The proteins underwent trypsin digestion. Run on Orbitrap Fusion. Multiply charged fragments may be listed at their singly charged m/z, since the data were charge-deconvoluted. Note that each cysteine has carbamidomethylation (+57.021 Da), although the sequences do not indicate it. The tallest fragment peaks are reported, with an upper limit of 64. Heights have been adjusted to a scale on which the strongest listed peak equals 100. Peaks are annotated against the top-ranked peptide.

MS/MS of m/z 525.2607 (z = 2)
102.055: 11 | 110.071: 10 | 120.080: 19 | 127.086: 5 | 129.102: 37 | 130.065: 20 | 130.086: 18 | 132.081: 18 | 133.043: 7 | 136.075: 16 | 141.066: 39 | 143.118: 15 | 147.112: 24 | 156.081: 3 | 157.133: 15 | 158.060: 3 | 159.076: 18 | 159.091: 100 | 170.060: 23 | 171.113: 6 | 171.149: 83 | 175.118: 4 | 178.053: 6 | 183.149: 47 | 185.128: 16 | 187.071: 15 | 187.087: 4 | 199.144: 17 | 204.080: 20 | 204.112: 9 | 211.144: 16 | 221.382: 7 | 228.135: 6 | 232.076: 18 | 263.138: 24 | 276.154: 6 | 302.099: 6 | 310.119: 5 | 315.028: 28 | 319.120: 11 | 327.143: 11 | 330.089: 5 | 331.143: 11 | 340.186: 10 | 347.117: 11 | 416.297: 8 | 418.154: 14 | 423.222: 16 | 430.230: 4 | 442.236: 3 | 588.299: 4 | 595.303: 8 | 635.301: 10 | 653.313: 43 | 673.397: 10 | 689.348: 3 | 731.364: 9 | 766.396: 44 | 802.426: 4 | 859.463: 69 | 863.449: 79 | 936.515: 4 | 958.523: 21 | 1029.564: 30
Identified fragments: 147.112 y1 | 276.154 y2 | 423.222 y3 | 653.313 y5 | 766.396 y6 | 863.449 y7 | 187.071 b2 | 129.102 y1-H2O | 130.086 y1-NH3 | 635.301 y5-H2O | 159.076 a2 | 340.186 internal PLE | 588.299 internal PLETF | 102.055 imm(E) | 120.080 imm(F)
Best match: ADPLETFEK
Probability: 99%
Elemental formula: C47H72N10O17; Backbone bonds with an ion: 6 of 8; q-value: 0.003